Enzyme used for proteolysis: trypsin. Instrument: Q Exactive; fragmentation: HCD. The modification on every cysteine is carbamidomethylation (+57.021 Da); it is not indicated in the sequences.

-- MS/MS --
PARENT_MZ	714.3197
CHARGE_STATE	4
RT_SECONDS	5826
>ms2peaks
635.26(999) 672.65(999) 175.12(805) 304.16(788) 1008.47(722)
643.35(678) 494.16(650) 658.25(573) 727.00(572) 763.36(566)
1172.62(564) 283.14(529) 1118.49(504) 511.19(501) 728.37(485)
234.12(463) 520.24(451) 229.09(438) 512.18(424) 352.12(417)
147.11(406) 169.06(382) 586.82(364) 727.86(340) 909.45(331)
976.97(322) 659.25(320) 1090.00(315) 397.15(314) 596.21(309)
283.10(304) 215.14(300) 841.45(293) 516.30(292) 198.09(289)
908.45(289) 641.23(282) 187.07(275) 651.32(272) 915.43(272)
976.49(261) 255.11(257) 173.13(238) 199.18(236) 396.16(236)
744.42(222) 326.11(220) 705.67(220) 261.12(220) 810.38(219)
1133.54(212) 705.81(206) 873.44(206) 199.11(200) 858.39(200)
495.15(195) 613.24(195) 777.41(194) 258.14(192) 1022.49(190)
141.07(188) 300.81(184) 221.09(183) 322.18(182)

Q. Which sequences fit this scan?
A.
* EGGGNNFYGEEM(+15.99)VHALEQLKDSEER, probability 99%

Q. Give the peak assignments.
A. y_5 635.26 | y_17+++ 672.65 | y_1 175.12 | y_2 304.16 | y_17++ 1008.47 | b_7-H2O 658.25 | y_18+++ 727.00 | y_6 763.36 | b_6-H2O 511.19 | y_4 520.24 | int. NN 229.09 | b_6-NH3 512.18 | b_2-H2O 169.06 | y_12++ 727.86 | b_7-NH3 659.25 | y_18++ 1090.00 | b_5-H2O 397.15 | b_4-H2O 283.10 | b_2 187.07 | y_15++ 915.43 | y_9 1133.54 | y_13++ 777.41 | int. YG 221.09